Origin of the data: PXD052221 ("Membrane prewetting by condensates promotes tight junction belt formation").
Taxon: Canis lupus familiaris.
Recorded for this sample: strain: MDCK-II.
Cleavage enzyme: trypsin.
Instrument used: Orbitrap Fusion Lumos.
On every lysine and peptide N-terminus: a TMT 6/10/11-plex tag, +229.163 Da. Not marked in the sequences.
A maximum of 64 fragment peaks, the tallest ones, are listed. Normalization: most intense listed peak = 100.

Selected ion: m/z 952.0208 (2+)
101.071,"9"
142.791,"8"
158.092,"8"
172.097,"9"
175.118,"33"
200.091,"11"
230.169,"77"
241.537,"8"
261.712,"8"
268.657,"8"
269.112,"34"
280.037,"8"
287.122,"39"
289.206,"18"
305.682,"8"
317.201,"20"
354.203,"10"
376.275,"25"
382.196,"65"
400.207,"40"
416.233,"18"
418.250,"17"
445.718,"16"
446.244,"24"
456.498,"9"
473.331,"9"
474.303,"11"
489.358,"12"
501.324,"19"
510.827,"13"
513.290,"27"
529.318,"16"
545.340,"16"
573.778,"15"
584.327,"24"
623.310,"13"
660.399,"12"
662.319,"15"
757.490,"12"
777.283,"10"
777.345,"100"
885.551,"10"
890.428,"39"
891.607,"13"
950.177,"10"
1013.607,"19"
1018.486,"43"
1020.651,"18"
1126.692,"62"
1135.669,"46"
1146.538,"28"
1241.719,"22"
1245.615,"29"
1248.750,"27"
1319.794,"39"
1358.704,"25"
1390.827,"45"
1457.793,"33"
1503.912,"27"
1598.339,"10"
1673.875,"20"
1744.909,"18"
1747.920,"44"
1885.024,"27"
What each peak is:
101.071,imm Q
158.092,y1-NH3
175.118,y1
230.169,intact tag
289.206,a1
317.201,b1
418.250,a2
446.244,b2
474.303,y4
545.340,y5
662.319,b4
757.490,y7
777.345,b5
885.551,y8
890.428,b6
1013.607,y9
1018.486,b7
1126.692,y10
1146.538,b8
1241.719,y11
1245.615,b9
1358.704,b10
1457.793,y13
First choice: SESEDLQQVIASVLR
Match confidence: secure
Close rivals: n/a
Calculated mass: 1902.0261 Da
Error: +0.5 ppm
Intensity explained: 44%
Source protein: Adenomatous polyposis coli protein (APC, A0A8C0QRU8)
Position in protein: 553-567
Taxon: Canis lupus
Precursor neutral mass: 1902.027 Da
Order taken from the database: S3-E4, S12-L14